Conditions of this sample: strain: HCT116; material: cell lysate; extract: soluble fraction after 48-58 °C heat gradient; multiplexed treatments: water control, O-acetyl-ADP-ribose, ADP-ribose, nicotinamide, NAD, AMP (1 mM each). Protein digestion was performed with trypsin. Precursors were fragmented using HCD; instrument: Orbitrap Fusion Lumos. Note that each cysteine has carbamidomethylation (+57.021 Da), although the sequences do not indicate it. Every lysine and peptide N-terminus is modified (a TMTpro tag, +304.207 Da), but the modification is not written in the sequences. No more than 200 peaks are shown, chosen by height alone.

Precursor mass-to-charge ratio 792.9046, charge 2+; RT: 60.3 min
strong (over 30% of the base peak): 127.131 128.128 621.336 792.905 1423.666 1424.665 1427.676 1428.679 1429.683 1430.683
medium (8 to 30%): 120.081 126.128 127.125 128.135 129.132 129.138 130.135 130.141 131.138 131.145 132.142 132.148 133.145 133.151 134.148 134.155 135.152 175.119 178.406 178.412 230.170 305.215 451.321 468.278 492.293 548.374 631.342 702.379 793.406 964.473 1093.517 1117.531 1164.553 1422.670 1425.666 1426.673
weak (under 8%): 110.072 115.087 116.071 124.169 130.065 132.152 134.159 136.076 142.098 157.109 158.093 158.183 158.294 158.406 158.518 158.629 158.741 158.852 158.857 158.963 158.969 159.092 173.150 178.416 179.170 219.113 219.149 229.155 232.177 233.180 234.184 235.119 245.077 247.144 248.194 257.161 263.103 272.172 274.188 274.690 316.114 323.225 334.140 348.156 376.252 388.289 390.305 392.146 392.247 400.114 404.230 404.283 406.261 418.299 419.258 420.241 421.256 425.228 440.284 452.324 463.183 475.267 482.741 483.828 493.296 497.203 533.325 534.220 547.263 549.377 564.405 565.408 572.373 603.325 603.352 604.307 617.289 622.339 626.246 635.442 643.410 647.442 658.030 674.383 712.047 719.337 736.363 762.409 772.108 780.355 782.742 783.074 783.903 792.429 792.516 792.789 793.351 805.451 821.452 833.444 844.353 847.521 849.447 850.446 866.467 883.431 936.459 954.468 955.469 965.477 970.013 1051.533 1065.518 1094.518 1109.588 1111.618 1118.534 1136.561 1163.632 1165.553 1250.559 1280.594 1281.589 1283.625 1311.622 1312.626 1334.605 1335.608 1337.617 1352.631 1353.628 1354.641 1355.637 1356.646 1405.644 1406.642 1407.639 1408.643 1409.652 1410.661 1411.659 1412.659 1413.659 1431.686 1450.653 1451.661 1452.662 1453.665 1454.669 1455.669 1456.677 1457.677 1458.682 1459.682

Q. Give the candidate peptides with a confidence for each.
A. YYAFDEAFVR
Est. probability: 99%

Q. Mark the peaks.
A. F immonium 120.081; reporter ion 126.128; reporter ion 127.125; reporter ion 127.131; reporter ion 128.128; reporter ion 128.135; reporter ion 129.132; reporter ion 129.138; reporter ion 130.135; reporter ion 130.141; reporter ion 131.138; reporter ion 131.145; reporter ion 132.142; reporter ion 132.148; reporter ion 132.152; reporter ion 133.145; reporter ion 133.151; reporter ion 134.148; reporter ion 134.155; reporter ion 134.159; reporter ion 135.152; Y immonium 136.076; y1-H2O 157.109; y1-NH3 158.093; y1 175.119; y2-NH3 257.161; y2 274.188; cleaved tag 305.215; int DEA 316.114; int AFD 334.140; int EAF 348.156; int FDE 392.146; y3-NH3 404.230; y3 421.256; a1 440.284; int AFDE 463.183; b1 468.278; y4-NH3 475.267; y4 492.293; y4+i 493.296; int YAFD 497.203; y5-H2O 603.325; a2 603.352; y5-NH3 604.307; y5 621.336; y5+i 622.339; b2 631.342; a3 674.383; b3 702.379; y6-NH3 719.337; y6 736.363; parent-H2O²⁺ 783.903; parent²⁺ 792.905; parent²⁺+i 793.406; a4 821.452; b4 849.447; b4+i 850.446; y7 883.431; y8-H2O 936.459; y8 954.468; y8+i 955.469; b5 964.473; b5+i 965.477; a6 1065.518; b6 1093.517; b6+i 1094.518; y9 1117.531; y9+i 1118.534; a7 1136.561; b7 1164.553; b7+i 1165.553; a8 1283.625; b8 1311.622; b8+i 1312.626

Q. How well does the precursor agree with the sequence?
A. m/z (calc) = 792.9045; error = +0.1 ppm.

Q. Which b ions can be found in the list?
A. b1, b2, b3, b4, b5, b6, b7 and b8.